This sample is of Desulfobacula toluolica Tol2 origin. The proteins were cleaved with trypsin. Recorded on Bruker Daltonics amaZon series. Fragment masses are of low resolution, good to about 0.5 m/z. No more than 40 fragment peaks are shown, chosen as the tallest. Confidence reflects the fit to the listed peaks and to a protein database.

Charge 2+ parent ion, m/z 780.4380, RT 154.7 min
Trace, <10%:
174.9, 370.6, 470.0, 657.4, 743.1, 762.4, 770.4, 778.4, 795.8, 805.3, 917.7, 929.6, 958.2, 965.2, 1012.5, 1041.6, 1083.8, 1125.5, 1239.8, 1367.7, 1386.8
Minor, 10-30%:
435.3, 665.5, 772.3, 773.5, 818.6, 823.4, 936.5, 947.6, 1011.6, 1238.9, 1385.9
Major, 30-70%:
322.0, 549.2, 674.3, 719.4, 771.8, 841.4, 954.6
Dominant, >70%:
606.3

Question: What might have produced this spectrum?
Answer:
1) VLIGTEEVLGNIFR (almost certain)

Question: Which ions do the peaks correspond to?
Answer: y2 at 322.0; y3 at 435.3; y4 at 549.2; y5 at 606.3; y12-H2O²⁺ at 665.5; y12²⁺ at 674.3; y6 at 719.4; prec-H2O²⁺ at 771.8; prec-NH3²⁺ at 772.3; y7 at 818.6; b8-H2O at 823.4; b8 at 841.4; y8-H2O at 929.6; b9-H2O at 936.5; y8 at 947.6; b9 at 954.6; b10 at 1011.6; b10 isotope at 1012.5; b11 at 1125.5; b12 at 1238.9; b12 isotope at 1239.8; b13-H2O at 1367.7; b13 at 1385.9; b13 isotope at 1386.8

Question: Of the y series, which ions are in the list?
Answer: y2, y3, y4, y5, y6, y7, y8 and y12.